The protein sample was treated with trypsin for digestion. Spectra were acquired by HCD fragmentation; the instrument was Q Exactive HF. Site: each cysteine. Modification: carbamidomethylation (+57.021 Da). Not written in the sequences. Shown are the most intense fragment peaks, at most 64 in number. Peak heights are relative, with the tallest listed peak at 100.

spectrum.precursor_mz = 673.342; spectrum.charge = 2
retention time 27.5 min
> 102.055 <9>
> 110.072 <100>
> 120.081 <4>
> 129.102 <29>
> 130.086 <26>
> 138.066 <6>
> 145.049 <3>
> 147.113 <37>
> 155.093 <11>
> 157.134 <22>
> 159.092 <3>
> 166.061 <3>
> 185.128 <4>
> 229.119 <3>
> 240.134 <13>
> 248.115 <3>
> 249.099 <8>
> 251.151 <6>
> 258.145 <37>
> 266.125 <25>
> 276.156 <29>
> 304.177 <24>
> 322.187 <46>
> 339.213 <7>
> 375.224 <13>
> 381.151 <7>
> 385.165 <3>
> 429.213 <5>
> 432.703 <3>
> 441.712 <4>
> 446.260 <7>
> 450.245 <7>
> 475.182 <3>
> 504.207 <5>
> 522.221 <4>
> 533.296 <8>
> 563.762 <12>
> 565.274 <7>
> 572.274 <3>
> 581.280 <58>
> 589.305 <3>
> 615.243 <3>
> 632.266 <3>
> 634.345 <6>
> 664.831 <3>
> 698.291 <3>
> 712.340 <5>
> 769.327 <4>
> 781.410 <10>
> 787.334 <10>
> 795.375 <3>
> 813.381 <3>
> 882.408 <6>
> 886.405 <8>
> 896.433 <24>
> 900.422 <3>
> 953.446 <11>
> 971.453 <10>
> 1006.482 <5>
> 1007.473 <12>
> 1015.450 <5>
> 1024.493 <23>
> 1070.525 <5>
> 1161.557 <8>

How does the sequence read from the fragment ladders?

In neutral form, the 2+ precursor at m/z 673.342 has a mass of 1344.669 Da.

Reading from the C-terminal end, the y series starts at water plus a proton (19.018):
y1 147.113: +128.095 = K
y2 276.156: +129.043 = E
y3 375.224: +99.068 = V
y4 446.260: +71.036 = A
y5 533.296: +87.036 = S
y6 634.345: +101.049 = T
y7 781.410: +147.065 = F
y8 896.433: +115.023 = D
y9 1024.493: +128.060 = Q
y10 1161.557: +137.064 = H
Gap between the last y ion and the whole peptide (MH+): 184.12 = possibly A + L/I (order not shown)

b ladder, starting at 1.007 for a proton, read from the N-terminus:
b2 185.128: +184.121 = possibly A + L/I (order not shown)
b3 322.187: +137.059 = H
b4 450.245: +128.058 = Q
b5 565.274: +115.029 = D
b6 712.340: +147.066 = F
b7 813.381: +101.041 = T
b8 900.422: +87.041 = S
b9 971.453: +71.031 = A
b10 1070.525: +99.072 = V
From: last b ion; to: whole peptide (MH+ - H2O); difference: 257.14 = possibly E + K, or R + T (order not shown)

Putting the steps together: [gap 184.121]HQDFTSAVEK. This is not a full sequence.

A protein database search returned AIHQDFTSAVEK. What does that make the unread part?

184.121 = AI (calculated 184.121)
The peptide's calculated mass is 1344.667 Da.

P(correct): 0.99
Fragment ions: 147.113 [y1 +K], 276.156 [y2 +E], 375.224 [y3 +V], 446.260 [y4 +A], 533.296 [y5 +S], 634.345 [y6 +T], 781.410 [y7 +F], 896.433 [y8 +D], 1024.493 [y9 +Q], 1161.557 [y10 +H], 581.280 [y10²⁺], 185.128 [b2 +AI], 322.187 [b3 +H], 450.245 [b4 +Q], 565.274 [b5 +D], 712.340 [b6 +F], 813.381 [b7 +T], 900.422 [b8 +S], 971.453 [b9 +A], 1070.525 [b10 +V], 129.102 [y1-H2O], 130.086 [y1-NH3], 258.145 [y2-H2O], 1006.482 [y9-H2O], 1007.473 [y9-NH3], 572.274 [y10-H2O²⁺], 304.177 [b3-H2O], 795.375 [b7-H2O], 882.408 [b8-H2O], 441.712 [b8-H2O²⁺], 953.446 [b9-H2O], 157.134 [a2], 664.831 [precursor-NH3²⁺], 229.119 [int. VE], 251.151 [int. IH], 266.125 [int. HQ], 381.151 [int. HQD], 102.055 [E immonium], 110.072 [H immonium], 120.081 [F immonium]